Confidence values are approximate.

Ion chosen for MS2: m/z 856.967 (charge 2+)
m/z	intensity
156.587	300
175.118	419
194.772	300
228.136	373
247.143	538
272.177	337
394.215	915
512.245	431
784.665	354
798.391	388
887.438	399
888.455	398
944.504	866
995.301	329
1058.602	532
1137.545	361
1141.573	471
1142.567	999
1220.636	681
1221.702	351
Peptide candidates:
#1 VFFVYIGGESPLKEK	0.90
Mods: none
Calculated monoisotopic mass: 1711.9185 Da
Matched intensity: 35%
Backbone bonds with an ion: 4 of 14
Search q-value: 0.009
Protein's organism: Mus musculus
Neutral mass: 1711.919 Da
Order not shown by the fragments: V1-F2, Y5-I6, G7-K15
Assignments: 228.136 = int. IGG; 247.143 = b2; 394.215 = b3; 944.504 = y9; 1220.636 = y11

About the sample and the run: This sample is of Mus musculus origin. The protease used was trypsin. Which instrument and fragmentation? Orbitrap Exploris 480 and HCD.